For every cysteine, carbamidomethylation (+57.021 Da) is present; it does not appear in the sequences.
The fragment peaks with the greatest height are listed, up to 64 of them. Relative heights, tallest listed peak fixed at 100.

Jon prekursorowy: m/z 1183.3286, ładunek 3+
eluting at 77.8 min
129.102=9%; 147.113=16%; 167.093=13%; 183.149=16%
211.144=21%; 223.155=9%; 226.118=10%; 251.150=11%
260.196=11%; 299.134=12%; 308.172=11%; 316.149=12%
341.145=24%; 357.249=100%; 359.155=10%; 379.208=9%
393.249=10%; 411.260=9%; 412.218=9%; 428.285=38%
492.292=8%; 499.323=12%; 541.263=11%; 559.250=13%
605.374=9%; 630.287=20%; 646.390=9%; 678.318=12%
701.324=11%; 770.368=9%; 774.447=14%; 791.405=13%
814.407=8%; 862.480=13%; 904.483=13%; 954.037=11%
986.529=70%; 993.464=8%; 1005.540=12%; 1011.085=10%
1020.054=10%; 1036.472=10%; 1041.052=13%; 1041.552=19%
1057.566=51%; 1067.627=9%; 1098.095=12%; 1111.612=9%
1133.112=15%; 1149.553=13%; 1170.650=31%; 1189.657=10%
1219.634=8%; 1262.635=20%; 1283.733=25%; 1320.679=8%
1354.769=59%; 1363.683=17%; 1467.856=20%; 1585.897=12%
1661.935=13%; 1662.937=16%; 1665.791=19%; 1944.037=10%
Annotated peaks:
ion	m/z
y1 +K	147.113
y2 +L	260.196
y3 +P	357.249
y4 +A	428.285
y5 +A	499.323
y6 +F	646.390
y7 +Q	774.447
y9 +PD	986.529
y10 +A	1057.566
y11 +L	1170.650
y12 +L	1283.733
y13 +A	1354.769
y14 +I	1467.856
y16 +GH	1661.935
b3 +(carb)-SLD	359.155
b7	770.368
b9 +EH	1036.472
b10 +L	1149.553
b11 +I	1262.635
b12 +T	1363.683
b18	1944.037
b19++ +H	1041.052
b21++ +IA	1133.112
b22++ +L	1189.657
y1-H2O	129.102
y4-NH3	411.260
b2-H2O	226.118
b3-H2O	341.145
internal-PL-CO	183.149
internal-PL	211.144
internal-HL-CO	223.155
internal-HL	251.150
internal-PSN	299.134
internal-IGH	308.172
internal-GHIA	379.208
internal-PSNL	412.218
internal-PSNLE	541.263
internal-PDQFA	559.250
internal-PDQFAA	630.287
internal-PSNLEH	678.318
b19++ M+1	1041.552
y16 M+1	1662.937
Likeliest peptide: (carb)-SLDPSNLEHLITPLVTIGHIALLAPDQFAAPLK (very strong)
Formula: C163H263N41O47
Matched intensity: 78%
Protein: Sister chromatid cohesion protein PDS5 homolog B (PDS5B, Q9NTI5)
Measured neutral mass: 3546.964 Da
Order not fixed by the main ion series: S1-D3, P4-L7, E8-H9, P13-I17, P25-D26

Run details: Species sampled: Homo sapiens. The peptides result from digestion with trypsin. The data were collected using HCD fragmentation.